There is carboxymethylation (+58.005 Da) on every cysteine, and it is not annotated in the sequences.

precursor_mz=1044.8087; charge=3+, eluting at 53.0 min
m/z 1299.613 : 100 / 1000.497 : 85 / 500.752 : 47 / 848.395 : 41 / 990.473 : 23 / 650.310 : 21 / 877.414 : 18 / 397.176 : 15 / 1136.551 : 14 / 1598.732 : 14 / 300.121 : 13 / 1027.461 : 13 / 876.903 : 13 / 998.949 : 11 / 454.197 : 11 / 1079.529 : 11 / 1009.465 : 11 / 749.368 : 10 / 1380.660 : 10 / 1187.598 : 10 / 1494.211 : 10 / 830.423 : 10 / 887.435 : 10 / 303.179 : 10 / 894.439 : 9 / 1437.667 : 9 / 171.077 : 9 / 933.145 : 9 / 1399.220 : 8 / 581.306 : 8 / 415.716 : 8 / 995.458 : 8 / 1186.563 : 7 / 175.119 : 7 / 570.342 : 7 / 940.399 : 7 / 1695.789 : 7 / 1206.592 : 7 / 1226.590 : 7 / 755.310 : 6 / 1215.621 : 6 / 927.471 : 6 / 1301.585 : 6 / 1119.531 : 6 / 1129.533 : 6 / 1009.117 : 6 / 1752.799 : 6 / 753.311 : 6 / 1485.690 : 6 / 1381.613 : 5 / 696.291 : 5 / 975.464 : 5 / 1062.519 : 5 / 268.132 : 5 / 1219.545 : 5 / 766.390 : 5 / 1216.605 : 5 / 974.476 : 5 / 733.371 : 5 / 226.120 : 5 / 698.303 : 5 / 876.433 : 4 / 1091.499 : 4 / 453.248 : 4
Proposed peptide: GPQGLQGQQGGAGP(+15.99)MGPP(+15.99)GEP(+15.99)GEP(+15.99)GP(+15.99)M(+15.99)GPIGAR, doubtful; else GPQGLQGQQGGAGPM(+15.99)GPP(+15.99)GEP(+15.99)GEP(+15.99)GP(+15.99)M(+15.99)GPIGAR, doubtful; else GPQGLQGQQGGAGP(+15.99)MGPP(+15.99)GEP(+15.99)GEP(+15.99)GPM(+15.99)GP(+15.99)IGAR, doubtful
Positional isomers that this scan does not fully resolve.
Measured neutral mass: 3131.404 Da
Assigned peaks for the first candidate: 1299.613 y13; 1000.497 y10; 500.752 y10^2; 848.395 y17^2; 990.473 b11-H2O; 650.310 y13^2; 877.414 b9-NH3; 397.176 int. PP(+15.99)GE; 1136.551 b13; 1598.732 y16; 300.121 int. P(+15.99)GE; 1027.461 y21^2; 876.903 y18^2; 998.949 y20^2; 1079.529 b12; 749.368 b8-NH3; 1380.660 b15; 830.423 y8; 887.435 y9; 303.179 y3; 894.439 b9; 1437.667 b16; 171.077 int. GP(+15.99); 581.306 b6; 415.716 y8^2; 995.458 y21-CH4SO^2; 1186.563 y12; 175.119 y1; 570.342 y6; 1695.789 y17; 1119.531 b13-NH3; 1129.533 y11; 1752.799 y18; 1485.690 y15; 1062.519 b12-NH3; 268.132 int. GPP(+15.99); 766.390 b8; 226.120 int. PQ; 876.433 b9-H2O; 1091.499 y23^2; 453.248 b5

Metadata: Source species: Sus scrofa. Recorded for this sample: material: small intestinal submucosa; treatment: decellularized (commercial). The protease used was trypsin. For these measurements the instrument was Orbitrap Fusion.